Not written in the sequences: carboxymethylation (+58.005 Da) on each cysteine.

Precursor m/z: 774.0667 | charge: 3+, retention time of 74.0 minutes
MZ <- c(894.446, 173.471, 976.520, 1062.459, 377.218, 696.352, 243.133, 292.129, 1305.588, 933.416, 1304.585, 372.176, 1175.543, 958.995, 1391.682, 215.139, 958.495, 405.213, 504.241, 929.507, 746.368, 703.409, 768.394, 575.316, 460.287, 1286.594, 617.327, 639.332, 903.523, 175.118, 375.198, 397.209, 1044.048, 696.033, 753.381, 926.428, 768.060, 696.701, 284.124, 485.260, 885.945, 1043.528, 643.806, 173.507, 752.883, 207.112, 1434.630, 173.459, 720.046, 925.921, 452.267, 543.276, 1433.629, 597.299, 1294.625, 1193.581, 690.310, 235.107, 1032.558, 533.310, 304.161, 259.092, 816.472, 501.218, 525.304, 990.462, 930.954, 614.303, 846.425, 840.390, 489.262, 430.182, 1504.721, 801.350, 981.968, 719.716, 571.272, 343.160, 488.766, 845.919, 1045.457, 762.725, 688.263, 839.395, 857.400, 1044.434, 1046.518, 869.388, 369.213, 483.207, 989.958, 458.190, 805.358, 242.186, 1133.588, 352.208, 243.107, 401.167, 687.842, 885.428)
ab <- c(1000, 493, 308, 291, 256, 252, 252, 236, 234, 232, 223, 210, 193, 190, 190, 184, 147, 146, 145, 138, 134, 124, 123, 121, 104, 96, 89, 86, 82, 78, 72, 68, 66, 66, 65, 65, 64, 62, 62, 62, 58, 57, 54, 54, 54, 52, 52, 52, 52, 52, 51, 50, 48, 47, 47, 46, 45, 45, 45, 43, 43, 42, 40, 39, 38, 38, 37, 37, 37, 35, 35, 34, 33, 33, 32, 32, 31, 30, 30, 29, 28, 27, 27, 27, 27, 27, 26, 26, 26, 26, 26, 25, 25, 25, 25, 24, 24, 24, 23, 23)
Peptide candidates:
#1 YAGLKPGELPTCESLKDTIAR - 99%
Modified residues: only the fixed ones; Formula: C101H166N26O34S; Precursor mass error: +0.1 ppm; Explained intensity: 45%; Backbone bonds with an ion: 16 of 20; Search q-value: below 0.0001; Precursor neutral mass: 2319.178 Da
Peak identities:
  175.118 y1
  207.112 a2
  235.107 b2
  284.124 internal PGE
  292.129 b3
  352.208 y6 2+
  377.218 a4
  397.209 internal PGEL
  405.213 b4
  452.267 y8 2+
  460.287 y4
  533.310 b5
  575.316 y5
  597.299 y10 2+
  696.033 y19 3+
  696.352 y12 2+
  703.409 y6
  719.716 y20 3+
  720.046 y20 3+ M+1
  752.883 y13 2+
  753.381 y13 2+ M+1
  768.060 parent-H2O 3+
  768.394 parent-NH3 3+
  845.919 y15 2+
  846.425 y15 2+ M+1
  894.446 y16 2+
  903.523 y8
  929.507 b9
  930.954 b17 2+
  958.495 y17 2+
  958.995 y17 2+ M+1
  1032.558 y9
  1193.581 y10
  1294.625 y11
  1391.682 y12

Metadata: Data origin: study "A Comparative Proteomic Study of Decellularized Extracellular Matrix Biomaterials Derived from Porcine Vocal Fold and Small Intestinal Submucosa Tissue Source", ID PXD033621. The sample comes from Sus scrofa. Sample conditions: material: vocal fold; treatment: native (not decellularized). The peptides result from digestion with trypsin. MS/MS acquired on Orbitrap Fusion.